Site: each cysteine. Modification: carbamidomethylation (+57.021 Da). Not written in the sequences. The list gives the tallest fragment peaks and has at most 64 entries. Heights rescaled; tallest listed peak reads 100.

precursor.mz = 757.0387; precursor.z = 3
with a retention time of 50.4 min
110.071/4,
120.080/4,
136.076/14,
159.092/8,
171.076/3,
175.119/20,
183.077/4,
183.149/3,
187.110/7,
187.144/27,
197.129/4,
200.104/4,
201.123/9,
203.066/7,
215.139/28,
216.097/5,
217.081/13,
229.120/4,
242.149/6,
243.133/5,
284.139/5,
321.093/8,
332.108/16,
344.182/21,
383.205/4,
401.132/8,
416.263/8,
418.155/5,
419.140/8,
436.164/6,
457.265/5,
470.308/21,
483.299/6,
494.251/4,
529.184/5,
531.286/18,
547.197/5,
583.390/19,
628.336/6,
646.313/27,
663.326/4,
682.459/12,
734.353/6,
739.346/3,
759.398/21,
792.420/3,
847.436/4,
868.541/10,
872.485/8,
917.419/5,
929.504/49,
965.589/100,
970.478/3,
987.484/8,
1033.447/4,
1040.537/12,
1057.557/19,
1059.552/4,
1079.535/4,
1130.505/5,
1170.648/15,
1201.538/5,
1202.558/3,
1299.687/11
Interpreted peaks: 175.119 (y1) | 159.092 (immonium W) | 1201.538 (y12) | 1130.505 (y11) | 183.077 (b2-NH3) | 200.104 (b2) | 110.071 (immonium H) | 970.478 (y10)
Peptide call: AQSLLQLWQACSSAHAEAAAR, probability 90%
Molecular formula: C96H153N31O31S
Bond coverage: 5 of 20
Measured neutral mass: 2268.094 Da

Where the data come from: The analysed material came from Bos taurus. The sample: strain: Holstein; material: rumen epithelium. Enzyme: trypsin. These are HCD spectra acquired on Q Exactive HF.